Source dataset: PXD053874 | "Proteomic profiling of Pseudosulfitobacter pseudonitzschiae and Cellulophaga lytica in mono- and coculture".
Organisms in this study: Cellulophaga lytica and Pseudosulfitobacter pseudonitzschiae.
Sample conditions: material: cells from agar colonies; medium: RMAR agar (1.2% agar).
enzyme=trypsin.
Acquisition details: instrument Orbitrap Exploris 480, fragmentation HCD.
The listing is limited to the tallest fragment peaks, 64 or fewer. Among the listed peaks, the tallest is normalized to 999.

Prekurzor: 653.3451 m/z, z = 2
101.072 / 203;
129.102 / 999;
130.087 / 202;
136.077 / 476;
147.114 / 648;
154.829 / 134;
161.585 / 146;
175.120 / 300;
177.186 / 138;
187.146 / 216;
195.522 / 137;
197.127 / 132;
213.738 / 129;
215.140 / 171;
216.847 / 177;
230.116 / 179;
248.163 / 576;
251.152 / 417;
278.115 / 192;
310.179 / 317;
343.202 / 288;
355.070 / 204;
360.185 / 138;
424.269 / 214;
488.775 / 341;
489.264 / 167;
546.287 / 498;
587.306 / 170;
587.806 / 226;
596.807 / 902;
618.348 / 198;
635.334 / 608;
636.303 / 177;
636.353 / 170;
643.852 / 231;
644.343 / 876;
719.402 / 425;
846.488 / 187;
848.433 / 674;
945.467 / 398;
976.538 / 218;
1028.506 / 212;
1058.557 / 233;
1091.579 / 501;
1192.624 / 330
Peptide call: ITDKETQEITK
Confidence in the match: fairly high
Modifications: none
Calculated mass: 1304.6824 Da
Protein: 3-phosphoshikimate 1-carboxyvinyltransferase (aroA, F0RDQ4)
Position in protein: 275-285
Order taken from the database: Q7-E8
Assignments:
101.072 / 203 [imm Q];
129.102 / 999 [y1-H2O];
130.087 / 202 [y1-NH3];
136.077 / 476 [none];
147.114 / 648 [y1];
154.829 / 134 [none];
161.585 / 146 [none];
175.120 / 300 [none];
177.186 / 138 [none];
187.146 / 216 [a2];
195.522 / 137 [none];
197.127 / 132 [b2-H2O];
213.738 / 129 [none];
215.140 / 171 [b2];
216.847 / 177 [none];
230.116 / 179 [internal TQ];
248.163 / 576 [y2];
251.152 / 417 [none];
278.115 / 192 [none];
310.179 / 317 [none];
343.202 / 288 [none];
355.070 / 204 [none];
360.185 / 138 [none];
424.269 / 214 [none];
488.775 / 341 [y8++];
489.264 / 167 [none];
546.287 / 498 [y9++];
587.306 / 170 [b5];
587.806 / 226 [y10-H2O++];
596.807 / 902 [y10++];
618.348 / 198 [y5];
635.334 / 608 [none];
636.303 / 177 [none];
636.353 / 170 [none];
643.852 / 231 [none];
644.343 / 876 [precursor-H2O++];
719.402 / 425 [y6];
846.488 / 187 [none];
848.433 / 674 [y7];
945.467 / 398 [b8];
976.538 / 218 [y8];
1028.506 / 212 [none];
1058.557 / 233 [b9];
1091.579 / 501 [y9];
1192.624 / 330 [y10]